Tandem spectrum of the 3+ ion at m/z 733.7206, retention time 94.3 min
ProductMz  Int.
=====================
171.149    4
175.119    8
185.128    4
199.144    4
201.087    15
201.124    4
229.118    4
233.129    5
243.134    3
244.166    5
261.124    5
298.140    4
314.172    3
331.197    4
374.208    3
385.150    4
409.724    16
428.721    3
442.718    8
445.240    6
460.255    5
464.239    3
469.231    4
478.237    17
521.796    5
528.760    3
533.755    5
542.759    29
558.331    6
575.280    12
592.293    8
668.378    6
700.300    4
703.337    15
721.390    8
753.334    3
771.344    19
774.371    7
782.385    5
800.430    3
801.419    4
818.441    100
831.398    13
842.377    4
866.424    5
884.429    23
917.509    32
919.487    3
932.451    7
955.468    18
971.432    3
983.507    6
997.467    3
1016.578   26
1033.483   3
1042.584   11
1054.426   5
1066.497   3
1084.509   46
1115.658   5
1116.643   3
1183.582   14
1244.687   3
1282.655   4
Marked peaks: y2 +PK at 244.17 | y3 +S at 331.20 | y4 +N at 445.24 | y5 +L at 558.33 | y6 +Y at 721.39 | y7 +P at 818.44 | y7²⁺ at 409.72 | y8 +V at 917.51 | y9 +V at 1016.58 | y11 +EV at 1244.69 | b8 at 771.34 | b9 +L at 884.43 | b9²⁺ at 442.72 | b10 +A at 955.47 | b10²⁺ at 478.24 | b11 +E at 1084.51 | b11²⁺ at 542.76 | b12 +V at 1183.58 | b12²⁺ at 592.29 | b13 +V at 1282.66 | y3-NH3 at 314.17 | y7-H2O at 800.43 | y7-NH3 at 801.42 | b8-H2O at 753.33 | b9-H2O at 866.42 | b10-H2O²⁺ at 469.23 | b11-H2O at 1066.50 | b11-H2O²⁺ at 533.76 | internal VV-CO at 171.15 | internal AL at 185.13 | internal VV at 199.14 | internal AE at 201.09 | internal EV-CO at 201.12 | internal EV at 229.12 | internal PY-CO at 233.13 | internal PY at 261.12 | internal PYL at 374.21 | internal PYLNS at 575.28
Call: SVGHSTMALAEVVVPYLNSPK, near certain
PTMs: none
Chemical formula: C98H159N25O30S
Calculated mass: 2198.1405 Da
Bonds covered: 12 of 20
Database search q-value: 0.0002
Measured neutral mass: 2198.140 Da
Order taken from the database: S1-A8, P20-K21

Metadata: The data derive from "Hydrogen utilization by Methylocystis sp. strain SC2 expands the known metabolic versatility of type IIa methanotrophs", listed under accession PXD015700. Sample origin: Methylocystis hydrogenophila. The sample: strain: SC2; material: cells. The peptides result from digestion with trypsin. What were the spectra measured on? Q Exactive.